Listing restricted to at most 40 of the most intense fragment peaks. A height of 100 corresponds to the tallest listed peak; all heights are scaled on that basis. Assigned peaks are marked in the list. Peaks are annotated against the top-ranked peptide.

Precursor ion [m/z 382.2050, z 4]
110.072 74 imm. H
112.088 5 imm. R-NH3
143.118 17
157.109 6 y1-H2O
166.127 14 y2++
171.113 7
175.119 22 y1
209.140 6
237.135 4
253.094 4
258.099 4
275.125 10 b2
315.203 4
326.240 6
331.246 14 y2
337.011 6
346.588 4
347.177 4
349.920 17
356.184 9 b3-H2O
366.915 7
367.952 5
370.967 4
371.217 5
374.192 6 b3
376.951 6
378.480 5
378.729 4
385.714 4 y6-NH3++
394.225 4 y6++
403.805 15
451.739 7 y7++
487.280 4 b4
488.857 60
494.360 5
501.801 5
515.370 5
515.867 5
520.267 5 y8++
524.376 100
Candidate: HHVLHDQNVDK[Dimethyl]R - 90%
Molecular formula: C65H104N24O19
Calculated monoisotopic mass: 1524.7910 Da
Intensity explained: 37%
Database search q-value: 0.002
Protein match: 2-oxoglutarate dehydrogenase complex component E1 (Ogdh, Q60597)
Protein positions: 687-698

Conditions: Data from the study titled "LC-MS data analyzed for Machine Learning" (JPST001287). The sample material stems from Mus musculus. Sample details: strain: C57BL/6; material: liver; health: healthy adult male; extract: tryptic and Lys-C peptides; mix: light and heavy dimethyl-labelled liver digest 1:1. The digestion used trypsin. Acquisition was done on Q Exactive.